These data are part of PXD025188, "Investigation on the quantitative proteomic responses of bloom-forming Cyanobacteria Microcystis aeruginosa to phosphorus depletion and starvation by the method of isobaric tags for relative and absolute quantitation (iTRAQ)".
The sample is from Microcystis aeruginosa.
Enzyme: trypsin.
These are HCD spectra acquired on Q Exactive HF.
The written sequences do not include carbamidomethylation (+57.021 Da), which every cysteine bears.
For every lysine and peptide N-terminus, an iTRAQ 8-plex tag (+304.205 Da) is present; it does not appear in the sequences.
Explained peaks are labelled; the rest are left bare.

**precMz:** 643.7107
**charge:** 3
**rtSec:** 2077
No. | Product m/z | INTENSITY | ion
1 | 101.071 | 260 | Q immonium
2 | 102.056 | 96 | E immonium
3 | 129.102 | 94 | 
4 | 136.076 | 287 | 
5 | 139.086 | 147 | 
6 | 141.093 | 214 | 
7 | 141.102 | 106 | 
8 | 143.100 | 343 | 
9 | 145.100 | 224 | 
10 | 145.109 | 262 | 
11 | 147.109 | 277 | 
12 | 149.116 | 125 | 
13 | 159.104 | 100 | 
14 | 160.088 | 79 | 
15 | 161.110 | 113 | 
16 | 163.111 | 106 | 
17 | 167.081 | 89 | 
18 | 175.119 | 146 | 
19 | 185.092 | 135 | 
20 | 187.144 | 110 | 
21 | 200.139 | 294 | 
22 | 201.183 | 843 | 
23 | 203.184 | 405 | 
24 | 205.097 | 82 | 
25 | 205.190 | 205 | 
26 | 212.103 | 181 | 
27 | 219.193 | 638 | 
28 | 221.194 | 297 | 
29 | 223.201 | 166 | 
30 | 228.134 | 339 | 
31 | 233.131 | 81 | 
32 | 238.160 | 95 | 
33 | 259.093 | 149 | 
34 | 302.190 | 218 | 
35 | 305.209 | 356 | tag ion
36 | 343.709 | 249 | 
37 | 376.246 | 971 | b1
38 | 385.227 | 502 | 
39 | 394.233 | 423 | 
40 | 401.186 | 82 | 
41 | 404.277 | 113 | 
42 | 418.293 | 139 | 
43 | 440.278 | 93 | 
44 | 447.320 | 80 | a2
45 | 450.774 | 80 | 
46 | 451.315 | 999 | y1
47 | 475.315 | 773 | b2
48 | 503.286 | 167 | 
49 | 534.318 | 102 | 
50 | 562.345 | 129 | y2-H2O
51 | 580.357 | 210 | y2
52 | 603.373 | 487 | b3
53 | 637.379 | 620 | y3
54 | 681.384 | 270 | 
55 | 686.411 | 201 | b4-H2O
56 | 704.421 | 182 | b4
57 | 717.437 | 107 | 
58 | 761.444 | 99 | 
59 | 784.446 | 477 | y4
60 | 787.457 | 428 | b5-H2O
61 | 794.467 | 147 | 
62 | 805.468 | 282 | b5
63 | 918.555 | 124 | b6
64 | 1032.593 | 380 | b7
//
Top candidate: AVQTTINIFGEK 99%
Modified residues: only the fixed ones | Chemical formula: C73[13C]14H145N21[15N]2O25 | Precursor error: -4.6 ppm | Intensity explained: 43% | Order not fixed by the main ion series: none